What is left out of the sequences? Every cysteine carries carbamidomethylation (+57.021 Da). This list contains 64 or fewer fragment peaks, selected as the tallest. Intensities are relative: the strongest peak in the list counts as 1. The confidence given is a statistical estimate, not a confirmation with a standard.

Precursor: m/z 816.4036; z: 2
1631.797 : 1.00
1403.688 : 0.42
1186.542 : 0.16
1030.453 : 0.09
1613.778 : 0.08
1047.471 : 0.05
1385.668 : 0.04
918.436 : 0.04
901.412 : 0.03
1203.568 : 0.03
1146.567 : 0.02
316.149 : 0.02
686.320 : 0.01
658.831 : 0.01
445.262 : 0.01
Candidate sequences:
#1 LDSIGVENTEENRR (almost certain, 99%)
Mods: none | Elemental formula: C65H110N22O27 | Calculated mass: 1630.7911 Da | Precursor error: +1.0 ppm | Backbone bonds with an ion: 6 of 13 | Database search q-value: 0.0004 | Organism: Chlamydomonas reinhardtii | Measured neutral mass: 1630.793 Da | Residues the ladder does not order: L1-D2, G5-V6, N8-E11, N12-R14
Identified fragments: 316.15 (b(3)), 445.26 (y(3)), 658.83 (y(11)++), 686.32 (y(5)-NH3), 901.41 (y(7)-NH3), 918.44 (y(7)), 1030.45 (y(8)-NH3), 1047.47 (y(8)), 1186.54 (y(10)-NH3), 1203.57 (y(10)), 1385.67 (y(12)-H2O), 1403.69 (y(12)), 1631.80 (prec)

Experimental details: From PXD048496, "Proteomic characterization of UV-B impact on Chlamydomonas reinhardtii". Sampled organism(s): Chlamydomonas reinhardtii. Sample details: material: cells, membrane-enriched pellet; treatment: control (UV-B blocked); time: 16 h; medium: High Salt Medium. Proteolysis was carried out with trypsin. Measurements were performed with Q Exactive HF as the instrument.